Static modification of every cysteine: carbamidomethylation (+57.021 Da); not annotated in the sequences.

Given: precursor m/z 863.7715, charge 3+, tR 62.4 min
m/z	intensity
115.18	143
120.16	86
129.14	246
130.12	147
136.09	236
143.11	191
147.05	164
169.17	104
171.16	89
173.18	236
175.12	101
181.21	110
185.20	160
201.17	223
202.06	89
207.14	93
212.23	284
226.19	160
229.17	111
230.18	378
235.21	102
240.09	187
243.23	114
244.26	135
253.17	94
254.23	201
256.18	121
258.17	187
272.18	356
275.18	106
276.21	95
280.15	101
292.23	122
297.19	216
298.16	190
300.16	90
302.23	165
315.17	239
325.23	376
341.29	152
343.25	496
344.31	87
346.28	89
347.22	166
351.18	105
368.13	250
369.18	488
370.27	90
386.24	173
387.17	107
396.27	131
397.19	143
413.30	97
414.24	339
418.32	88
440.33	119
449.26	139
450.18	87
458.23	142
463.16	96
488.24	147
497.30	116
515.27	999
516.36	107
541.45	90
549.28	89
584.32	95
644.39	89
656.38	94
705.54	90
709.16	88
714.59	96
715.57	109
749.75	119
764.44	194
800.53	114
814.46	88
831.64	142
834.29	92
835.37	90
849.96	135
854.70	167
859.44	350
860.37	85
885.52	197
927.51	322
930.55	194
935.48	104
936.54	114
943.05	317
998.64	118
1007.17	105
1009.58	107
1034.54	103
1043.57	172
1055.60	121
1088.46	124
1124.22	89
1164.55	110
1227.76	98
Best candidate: AASLAYQN[+0.9840]AVTAVSADKPDSIPAAEK [95%]
Formula: C112H181N29O41; Calculated mass: 2588.2970 Da; Precursor error: -1.7 ppm; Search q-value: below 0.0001; Residues the ladder does not order: T11-A12, V13-D16, P18-D19, S20-I21
Matched peaks: 129.14 y1-H2O, 136.09 Y immonium, 143.11 b2, 147.05 y1, 230.18 b3, 258.17 y2-H2O or y5^2+, 276.21 y2, 325.23 b4-H2O, 343.25 b4, 347.22 y3, 386.24 a5, 396.27 b5-H2O, 414.24 b5, 418.32 y4, 497.30 y5-H2O, 515.27 y5, 516.36 y5 isotope, 714.59 y14^2+, 715.57 y7, 800.53 y16^2+, 849.96 y17^2+, 885.52 y18^2+, 927.51 y9, 943.05 y19^2+, 1007.17 y20^2+, 1055.60 y10, 1124.22 y22^2+

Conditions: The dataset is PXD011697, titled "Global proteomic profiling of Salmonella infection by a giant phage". Cleavage enzyme: trypsin. MS/MS acquired on Orbitrap Fusion Lumos. Low-resolution MS/MS; allow 0.5 m/z on fragment masses.